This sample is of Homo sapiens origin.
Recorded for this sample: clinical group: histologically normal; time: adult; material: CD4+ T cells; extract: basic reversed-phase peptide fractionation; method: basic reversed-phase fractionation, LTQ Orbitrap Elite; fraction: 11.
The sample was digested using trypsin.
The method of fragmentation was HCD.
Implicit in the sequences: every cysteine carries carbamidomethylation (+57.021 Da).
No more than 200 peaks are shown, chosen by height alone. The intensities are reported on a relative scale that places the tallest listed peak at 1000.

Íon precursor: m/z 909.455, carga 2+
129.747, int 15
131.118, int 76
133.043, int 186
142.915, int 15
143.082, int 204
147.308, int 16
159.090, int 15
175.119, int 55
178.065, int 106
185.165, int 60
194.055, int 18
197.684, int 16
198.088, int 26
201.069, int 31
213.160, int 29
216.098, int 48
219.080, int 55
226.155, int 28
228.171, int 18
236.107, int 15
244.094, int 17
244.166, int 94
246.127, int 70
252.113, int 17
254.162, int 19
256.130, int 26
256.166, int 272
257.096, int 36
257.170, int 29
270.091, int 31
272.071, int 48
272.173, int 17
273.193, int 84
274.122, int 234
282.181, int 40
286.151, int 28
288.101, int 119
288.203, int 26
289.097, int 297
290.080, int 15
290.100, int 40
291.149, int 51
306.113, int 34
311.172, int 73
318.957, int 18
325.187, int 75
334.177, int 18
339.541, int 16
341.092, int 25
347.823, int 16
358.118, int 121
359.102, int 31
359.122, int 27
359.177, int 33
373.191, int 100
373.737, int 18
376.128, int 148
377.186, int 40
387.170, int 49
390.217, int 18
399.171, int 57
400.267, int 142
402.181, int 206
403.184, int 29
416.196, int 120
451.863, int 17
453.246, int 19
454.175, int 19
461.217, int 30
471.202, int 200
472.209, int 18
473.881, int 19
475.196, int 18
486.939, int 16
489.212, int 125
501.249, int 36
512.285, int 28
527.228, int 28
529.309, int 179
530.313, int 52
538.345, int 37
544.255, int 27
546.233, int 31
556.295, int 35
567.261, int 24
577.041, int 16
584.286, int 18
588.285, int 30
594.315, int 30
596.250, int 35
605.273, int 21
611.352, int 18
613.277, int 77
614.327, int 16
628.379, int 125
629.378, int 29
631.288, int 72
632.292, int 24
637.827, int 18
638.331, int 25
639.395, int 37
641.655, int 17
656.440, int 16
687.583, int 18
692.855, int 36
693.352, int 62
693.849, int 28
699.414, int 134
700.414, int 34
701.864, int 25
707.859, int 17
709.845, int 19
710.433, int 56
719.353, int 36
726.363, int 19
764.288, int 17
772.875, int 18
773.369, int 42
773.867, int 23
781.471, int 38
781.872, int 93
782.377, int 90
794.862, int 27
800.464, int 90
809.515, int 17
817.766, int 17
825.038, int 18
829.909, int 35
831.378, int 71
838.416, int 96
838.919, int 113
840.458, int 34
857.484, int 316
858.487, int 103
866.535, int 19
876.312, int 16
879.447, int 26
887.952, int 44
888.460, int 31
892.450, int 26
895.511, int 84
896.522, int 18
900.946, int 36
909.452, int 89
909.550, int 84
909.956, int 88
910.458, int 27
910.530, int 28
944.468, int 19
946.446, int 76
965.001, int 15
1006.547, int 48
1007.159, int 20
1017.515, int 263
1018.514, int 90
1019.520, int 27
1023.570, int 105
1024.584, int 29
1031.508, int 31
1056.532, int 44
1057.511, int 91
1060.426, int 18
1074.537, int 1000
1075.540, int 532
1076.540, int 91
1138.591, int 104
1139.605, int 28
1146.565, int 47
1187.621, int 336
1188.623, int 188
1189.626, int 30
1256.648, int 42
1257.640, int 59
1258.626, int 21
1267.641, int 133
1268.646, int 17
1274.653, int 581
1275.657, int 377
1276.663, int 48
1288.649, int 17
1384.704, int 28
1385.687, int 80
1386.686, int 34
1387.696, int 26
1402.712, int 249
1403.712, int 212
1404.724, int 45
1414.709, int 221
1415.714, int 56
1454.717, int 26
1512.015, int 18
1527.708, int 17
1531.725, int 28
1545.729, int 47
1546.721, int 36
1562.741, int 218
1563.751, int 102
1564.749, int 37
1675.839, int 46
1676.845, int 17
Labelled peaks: y2+ +PK 244.166, y3+ +R 400.267, y4+ +E 529.309, y5+ +V 628.379, y6+ +A 699.414, y7+ +T 800.464, y8+ +G 857.484, y9+ +C 1017.515, y10+ +G 1074.537, y11+ +L 1187.621, y11++ 594.315, y12+ +S 1274.653, y12++ 637.827, y13+ +Q 1402.712, y13++ 701.864, y14+ +C 1562.741, y14++ 781.872, y15+ +L 1675.839, y15++ 838.416, b1+ +[+43.0058]-V 143.082, b2+ +L 256.166, b3+ +C 416.196, b4+ +Q 544.255, b5+ +S 631.288, y2-H2O+ 226.155, y4-NH3+ 512.285, y5-NH3+ 611.352, y8-NH3+ 840.458, y10-H2O+ 1056.532, y10-NH3+ 1057.511, y12-H2O+ 1256.648, y13-H2O+ 1384.704, y13-NH3+ 1385.687, y13-H2O++ 692.855, y13-NH3++ 693.352, y14-NH3+ 1545.729, y14-H2O++ 772.875, y14-NH3++ 773.369, y15-NH3++ 829.909, b4-NH3+ 527.228, b5-H2O+ 613.277, b6-H2O+ 726.363, a2+ 228.171, p-NH3++ 900.946, p++ 909.452, int(QS-H2O) 198.088, int(QS) 216.098, int(LC-CO) 246.127, int(RP) 254.162, int(LC) 274.122, int(ER) 286.151, int(CQ) 289.097, int(CQS-H2O) 358.118, int(CQS) 376.128, int(LCQ) 402.181, int(LCQS) 489.212, immonium C(cam) 133.043, b2+ iso1 257.170, int(CQ) iso1 290.100, int(CQS-H2O) iso1 359.122, int(LCQ) iso1 403.184, y4+ iso1 530.313, y5+ iso1 629.378, b5+ iso1 632.292, y12++ iso1 638.331, y13-NH3++ iso1 693.849, y6+ iso1 700.414, y14-NH3++ iso1 773.867, y14++ iso1 782.377, y15++ iso1 838.919, y8+ iso1 858.487, p++ iso1 909.956, p++ iso2 910.458, y9+ iso1 1018.514, y9+ iso2 1019.520, y10+ iso1 1075.540, y10+ iso2 1076.540, y11+ iso1 1188.623, y11+ iso2 1189.626, y12+ iso1 1275.657, y12+ iso2 1276.663, y13-NH3+ iso1 1386.686, y13-NH3+ iso2 1387.696, y13+ iso1 1403.712, y13+ iso2 1404.724, y14-NH3+ iso1 1546.721, y14+ iso1 1563.751, y14+ iso2 1564.749, y15+ iso1 1676.845
Peptide: [+43.0058]-VLCQSLGCGTAVERPK
Posterior probability: 99%
Close rivals: none close
Modifications: carbamylation on the N-terminus
Formula: C74H128N24O25S2
Intensity explained: 70%
Bond coverage: 14 of 15
Source protein: T-cell differentiation antigen CD6 (CD6, P30203)
Species: Homo sapiens
Neutral mass: 1816.895 Da
Order not shown by the fragments: P15-K16